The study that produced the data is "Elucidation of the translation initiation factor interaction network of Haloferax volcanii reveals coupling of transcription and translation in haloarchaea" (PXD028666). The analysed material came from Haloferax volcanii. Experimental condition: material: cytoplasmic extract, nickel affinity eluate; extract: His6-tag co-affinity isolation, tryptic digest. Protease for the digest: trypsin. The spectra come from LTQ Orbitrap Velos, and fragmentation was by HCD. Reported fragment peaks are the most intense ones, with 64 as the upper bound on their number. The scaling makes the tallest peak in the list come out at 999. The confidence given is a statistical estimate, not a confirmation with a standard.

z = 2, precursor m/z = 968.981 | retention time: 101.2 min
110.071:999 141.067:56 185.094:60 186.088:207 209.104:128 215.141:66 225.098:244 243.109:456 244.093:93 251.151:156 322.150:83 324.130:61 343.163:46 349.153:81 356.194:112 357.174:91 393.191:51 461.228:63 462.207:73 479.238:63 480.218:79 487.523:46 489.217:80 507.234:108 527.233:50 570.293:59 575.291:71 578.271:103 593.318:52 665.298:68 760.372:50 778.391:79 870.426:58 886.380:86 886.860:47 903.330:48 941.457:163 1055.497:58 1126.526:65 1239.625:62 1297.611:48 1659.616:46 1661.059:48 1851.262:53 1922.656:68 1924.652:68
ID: ANPSHASLYNALQDVLHS (prob. 99%)
Monoisotopic mass: 1935.9439 Da
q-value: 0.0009
Neutral mass: 1935.947 Da
Order not fixed by the main ion series: A1-N2, P3-H5, D14-V15, H17-S18
Fragment matches: 110.071: imm(H) | 185.094: internal PS | 186.088: b2 | 209.104: internal HA | 225.098: y2-H2O | 243.109: y2 | 244.093: internal QD | 251.151: internal LH | 343.163: internal QDV | 349.153: internal YNA | 356.194: y3 | 393.191: internal PSHA | 479.238: a5 | 489.217: b5-H2O | 507.234: b5 | 570.293: y5 | 578.271: b6 | 665.298: b7 | 760.372: b8-H2O | 778.391: b8 | 941.457: b9 | 1055.497: b10 | 1126.526: b11 | 1239.625: b12